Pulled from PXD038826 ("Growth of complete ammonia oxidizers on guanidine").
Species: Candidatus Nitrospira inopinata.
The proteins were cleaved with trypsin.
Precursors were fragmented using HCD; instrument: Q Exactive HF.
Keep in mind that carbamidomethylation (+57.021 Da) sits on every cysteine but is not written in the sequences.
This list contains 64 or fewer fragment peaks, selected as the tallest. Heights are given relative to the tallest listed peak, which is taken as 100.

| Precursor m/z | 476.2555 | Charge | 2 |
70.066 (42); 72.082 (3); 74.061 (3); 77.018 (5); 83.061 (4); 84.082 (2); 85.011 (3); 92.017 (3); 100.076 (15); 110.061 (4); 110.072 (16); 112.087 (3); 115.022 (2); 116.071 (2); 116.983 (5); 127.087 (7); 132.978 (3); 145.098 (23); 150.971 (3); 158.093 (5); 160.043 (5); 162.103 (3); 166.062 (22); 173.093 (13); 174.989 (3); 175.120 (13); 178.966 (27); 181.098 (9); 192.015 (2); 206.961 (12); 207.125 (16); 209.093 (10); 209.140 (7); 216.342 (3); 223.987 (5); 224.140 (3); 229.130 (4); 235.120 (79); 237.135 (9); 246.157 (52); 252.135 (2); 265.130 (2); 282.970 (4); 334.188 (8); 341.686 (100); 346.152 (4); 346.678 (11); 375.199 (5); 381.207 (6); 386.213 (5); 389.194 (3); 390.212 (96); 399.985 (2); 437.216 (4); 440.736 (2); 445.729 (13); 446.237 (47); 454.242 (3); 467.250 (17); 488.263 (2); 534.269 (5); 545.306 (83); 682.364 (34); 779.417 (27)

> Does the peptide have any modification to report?
No, none to report.

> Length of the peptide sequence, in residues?
9 amino acid residues.

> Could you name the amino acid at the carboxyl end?
R, that is, arginine.

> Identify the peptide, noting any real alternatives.
* ATPHVAEAR [secure]

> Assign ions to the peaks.
175.120 y1+
246.157 y2+
375.199 y3+
446.237 y4+
545.306 y5+
682.364 y6+
341.686 y6++
779.417 y7+
390.212 y7++
440.736 y8++
173.093 b2+
158.093 y1-NH3+
229.130 y2-NH3+
381.207 y7-H2O++
252.135 b3-H2O+
488.263 b5-H2O+
145.098 a2+
467.250 parent-H2O++
207.125 int PH-CO
209.140 int HV-CO
235.120 int PH
237.135 int HV
334.188 int PHV
437.216 int HVAE
534.269 int PHVAE
70.066 Imm-P
72.082 Imm-V
74.061 Imm-T
110.072 Imm-H
112.087 Imm-R-NH3

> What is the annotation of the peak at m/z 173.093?
The peak at m/z 173.093 is assigned to b2+, which represents the first 2 residues (AT), charge 1+.